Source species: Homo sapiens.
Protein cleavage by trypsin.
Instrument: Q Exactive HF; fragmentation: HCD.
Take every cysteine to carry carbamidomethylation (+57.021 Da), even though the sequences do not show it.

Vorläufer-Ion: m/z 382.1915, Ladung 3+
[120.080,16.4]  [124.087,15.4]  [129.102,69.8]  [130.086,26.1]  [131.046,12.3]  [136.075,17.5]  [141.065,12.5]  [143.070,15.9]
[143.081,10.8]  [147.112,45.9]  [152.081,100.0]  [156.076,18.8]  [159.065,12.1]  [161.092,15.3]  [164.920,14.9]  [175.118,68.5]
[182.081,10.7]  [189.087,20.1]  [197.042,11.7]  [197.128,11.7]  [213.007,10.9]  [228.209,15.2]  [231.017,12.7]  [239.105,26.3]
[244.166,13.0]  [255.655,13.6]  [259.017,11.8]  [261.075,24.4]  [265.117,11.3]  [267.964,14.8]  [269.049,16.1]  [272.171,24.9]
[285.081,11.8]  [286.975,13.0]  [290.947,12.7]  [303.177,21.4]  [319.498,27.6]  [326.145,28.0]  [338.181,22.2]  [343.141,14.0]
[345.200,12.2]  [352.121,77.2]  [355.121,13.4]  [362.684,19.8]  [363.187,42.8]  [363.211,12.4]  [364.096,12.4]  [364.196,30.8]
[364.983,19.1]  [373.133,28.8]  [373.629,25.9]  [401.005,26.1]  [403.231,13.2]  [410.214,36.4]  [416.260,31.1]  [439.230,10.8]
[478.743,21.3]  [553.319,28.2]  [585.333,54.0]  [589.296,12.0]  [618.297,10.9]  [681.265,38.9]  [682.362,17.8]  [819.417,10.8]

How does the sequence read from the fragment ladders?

Precursor record: m/z 382.1915 | charge 3+ | neutral mass 1143.553 Da.

Reading the y ions from the C-terminus, with water plus a proton (19.018) as the start:
y1 175.118: +156.100 = R
y2 303.177: +128.059 = Q
y3 416.260: +113.083 = L/I
y4 553.319: +137.059 = H
y5 682.362: +129.043 = E
y6 819.417: +137.055 = H
From the last y ion up to MH+: 325.14 = residues left unassigned

b ladder from the N-terminus, baseline proton = 1.007:
b2 189.087: +188.080 = a gap, perhaps G + M, or S + T
b3 326.145: +137.058 = H

Partial sequence: <188.080>HHEHLQR. L is written for L/I.

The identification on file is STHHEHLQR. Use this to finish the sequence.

188.080 Da is ST, whose residues add up to 188.080.
Its calculated mass is 1143.553 Da, and the precursor gives 1143.553.

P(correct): 99%
Fragment matches:
a2: 161.092
y1: 175.118
b2: 189.087
y2: 303.177
y7^3: 319.498
b3: 326.145
y6^2: 410.214
y3: 416.260
y7^2: 478.743
y4: 553.319
y5: 682.362
y6: 819.417